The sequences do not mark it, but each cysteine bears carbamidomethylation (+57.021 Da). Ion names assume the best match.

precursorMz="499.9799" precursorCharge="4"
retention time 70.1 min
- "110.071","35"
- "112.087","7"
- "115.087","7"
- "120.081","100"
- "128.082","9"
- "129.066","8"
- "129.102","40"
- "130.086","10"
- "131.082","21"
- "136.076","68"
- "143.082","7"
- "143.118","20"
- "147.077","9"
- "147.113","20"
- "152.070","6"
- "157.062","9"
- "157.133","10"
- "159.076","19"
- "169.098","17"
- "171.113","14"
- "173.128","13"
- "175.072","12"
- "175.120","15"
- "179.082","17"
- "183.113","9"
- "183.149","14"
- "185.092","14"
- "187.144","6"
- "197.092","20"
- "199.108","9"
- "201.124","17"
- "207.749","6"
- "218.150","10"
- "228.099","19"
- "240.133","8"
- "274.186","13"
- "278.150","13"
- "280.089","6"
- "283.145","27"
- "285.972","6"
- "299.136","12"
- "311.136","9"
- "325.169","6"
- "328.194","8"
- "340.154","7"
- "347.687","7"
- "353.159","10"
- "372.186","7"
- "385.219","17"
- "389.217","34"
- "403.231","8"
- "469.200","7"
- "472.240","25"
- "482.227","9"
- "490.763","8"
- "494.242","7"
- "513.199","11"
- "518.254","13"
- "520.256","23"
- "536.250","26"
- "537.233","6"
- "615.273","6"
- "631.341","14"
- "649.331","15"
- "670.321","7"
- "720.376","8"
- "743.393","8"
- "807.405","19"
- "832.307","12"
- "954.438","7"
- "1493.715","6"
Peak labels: 147.113 (y1), 218.150 (y2), 389.217 (y4), 536.250 (y5), 649.331 (y6), 325.169 (y6^2), 720.376 (y7), 807.405 (y8), 311.136 (b2), 513.199 (b4), 832.307 (b7), 129.102 (y1-18), 130.086 (y1-17), 201.124 (y2-17), 372.186 (y4-17), 283.145 (a2), 120.081 (Imm-F), 136.076 (Imm-Y)
Best hit: YFDSFGDLSSASAIM[Oxidation]GNAK
Reliability: near certain, 99%
Elemental formula: C87H129N21O31S; Backbone bonds with an ion: 10 of 18; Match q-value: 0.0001; Observed mass: 1995.890 Da; Residues the ladder does not order: Y1-F2, D3-S4, F5-D7, L8-A11, G16-N17

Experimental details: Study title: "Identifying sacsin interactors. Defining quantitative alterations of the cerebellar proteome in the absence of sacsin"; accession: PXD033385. Species in the dataset: Homo sapiens and Mus musculus. The sample: strain: C57BL/6; material: cerebellum; genotype: wild type; extract: whole tissue lysate (8 M urea); method: Orbitrap Exploris 480. Proteolysis was carried out with trypsin. Ion dissociation was performed by HCD.